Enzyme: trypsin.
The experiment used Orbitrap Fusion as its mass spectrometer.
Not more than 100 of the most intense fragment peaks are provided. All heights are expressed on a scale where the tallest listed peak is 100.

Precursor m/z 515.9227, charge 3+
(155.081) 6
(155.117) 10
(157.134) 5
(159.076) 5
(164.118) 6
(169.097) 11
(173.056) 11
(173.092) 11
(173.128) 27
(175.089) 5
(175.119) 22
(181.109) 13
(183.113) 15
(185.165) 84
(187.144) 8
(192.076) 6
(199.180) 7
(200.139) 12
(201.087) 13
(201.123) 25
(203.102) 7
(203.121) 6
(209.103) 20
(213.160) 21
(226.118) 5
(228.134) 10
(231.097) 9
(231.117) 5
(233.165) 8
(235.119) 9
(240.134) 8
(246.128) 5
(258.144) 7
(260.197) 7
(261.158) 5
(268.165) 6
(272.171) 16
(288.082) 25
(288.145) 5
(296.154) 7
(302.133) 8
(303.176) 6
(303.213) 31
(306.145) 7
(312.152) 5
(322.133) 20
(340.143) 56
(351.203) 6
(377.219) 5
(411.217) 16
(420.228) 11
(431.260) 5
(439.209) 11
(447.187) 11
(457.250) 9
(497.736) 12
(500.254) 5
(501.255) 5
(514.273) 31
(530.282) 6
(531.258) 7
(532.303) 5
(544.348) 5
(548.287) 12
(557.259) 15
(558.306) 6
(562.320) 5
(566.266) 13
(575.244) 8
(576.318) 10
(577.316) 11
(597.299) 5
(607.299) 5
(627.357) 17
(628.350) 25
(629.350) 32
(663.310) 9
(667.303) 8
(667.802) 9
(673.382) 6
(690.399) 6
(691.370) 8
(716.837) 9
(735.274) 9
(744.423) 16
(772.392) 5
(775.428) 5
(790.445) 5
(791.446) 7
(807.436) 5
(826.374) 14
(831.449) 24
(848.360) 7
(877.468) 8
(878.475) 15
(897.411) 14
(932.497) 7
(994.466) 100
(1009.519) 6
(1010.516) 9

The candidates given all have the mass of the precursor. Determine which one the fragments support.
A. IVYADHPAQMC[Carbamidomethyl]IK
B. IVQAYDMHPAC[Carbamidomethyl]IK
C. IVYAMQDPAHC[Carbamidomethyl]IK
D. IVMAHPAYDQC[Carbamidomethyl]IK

Choose D, IVMAHPAYDQC[Carbamidomethyl]IK.

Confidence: very strong, 99%
Fragment ions: y8 = 994.466 | a2 = 185.165 | MAH internal = 340.143 | b2 = 213.160 | y9-H2O^2 = 557.259 | y7 = 897.411 | y6 = 826.374 | y9^2 = 566.266 | y8^2 = 497.736 | y4 = 548.287 | VMAH internal = 439.209 | PAYD internal = 447.187 | y3 = 420.228 | PAYDQC[Carbamidomethyl] internal = 735.274 | y5 = 663.310 | y11^2 M+1 = 667.802 | y12^2 = 716.837 | y11^2 = 667.303 | PAYDQ internal = 575.244 | y4-NH3 = 531.258 | y2 = 260.197